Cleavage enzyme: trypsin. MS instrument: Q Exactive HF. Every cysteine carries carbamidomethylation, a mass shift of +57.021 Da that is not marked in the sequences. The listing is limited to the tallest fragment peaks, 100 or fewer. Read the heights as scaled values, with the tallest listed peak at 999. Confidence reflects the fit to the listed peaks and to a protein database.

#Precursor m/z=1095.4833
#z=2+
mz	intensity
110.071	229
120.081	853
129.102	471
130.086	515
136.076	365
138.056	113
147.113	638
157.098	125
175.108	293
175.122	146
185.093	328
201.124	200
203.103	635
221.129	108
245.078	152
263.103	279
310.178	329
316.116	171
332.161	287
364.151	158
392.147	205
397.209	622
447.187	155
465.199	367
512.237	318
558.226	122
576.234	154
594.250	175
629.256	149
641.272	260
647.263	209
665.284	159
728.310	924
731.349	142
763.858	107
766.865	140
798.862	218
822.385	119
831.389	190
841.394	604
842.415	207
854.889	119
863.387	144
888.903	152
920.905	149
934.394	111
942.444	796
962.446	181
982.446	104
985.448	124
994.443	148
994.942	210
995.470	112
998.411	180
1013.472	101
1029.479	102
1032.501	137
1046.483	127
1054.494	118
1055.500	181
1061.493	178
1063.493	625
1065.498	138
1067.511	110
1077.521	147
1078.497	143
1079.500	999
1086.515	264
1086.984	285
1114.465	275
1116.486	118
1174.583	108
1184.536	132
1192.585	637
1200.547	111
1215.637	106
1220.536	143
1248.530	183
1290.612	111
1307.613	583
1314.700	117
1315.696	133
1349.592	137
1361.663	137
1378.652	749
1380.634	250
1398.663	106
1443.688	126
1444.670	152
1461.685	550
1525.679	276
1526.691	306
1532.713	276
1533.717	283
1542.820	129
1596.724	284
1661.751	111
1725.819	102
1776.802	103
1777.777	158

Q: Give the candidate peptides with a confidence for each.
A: TTFDEAM[+15.9949]ADLHTLSEDSYK
Confidence: firm, 99%

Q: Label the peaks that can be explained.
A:
y9: 1079.500
y6: 728.310
imm. F: 120.081
y8: 942.444
y12: 1378.652
y1: 147.113
y10: 1192.585
b2: 203.103
y3: 397.209
y7: 841.394
y11: 1307.613
y13-CH4SO: 1461.685
y1-NH3: 130.086
y1-H2O: 129.102
b4: 465.199
imm. Y: 136.076
y2: 310.178
b2-H2O: 185.093
y4: 512.237
y13 13C: 1526.691
a2: 175.108
b3-H2O: 332.161
y14: 1596.724
FD internal: 263.103
y13: 1525.679
y5: 641.272
imm. H: 110.071
y14²⁺: 798.862
y17²⁺ 13C: 994.942
b6-H2O: 647.263
FDE internal: 392.147
LS internal: 201.124
y15-CH4SO²⁺: 831.389
b11: 1248.530
y9-H2O: 1061.493
DEA internal: 316.116
b6: 665.284
TFD internal: 364.151
b4-H2O: 447.187
b5-H2O: 576.234
DE internal: 245.078
y16-CH4SO²⁺: 888.903
y16²⁺: 920.905
y17²⁺: 994.443
y15²⁺: 863.387
y14-CH4SO²⁺: 766.865
y10-H2O: 1174.583
b13-CH4SO: 1398.663
y16-CH4SO: 1776.802

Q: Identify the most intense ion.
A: m/z 1079.500 is due to y9, that is, the last 9 residues (HTLSEDSYK), charge 1+.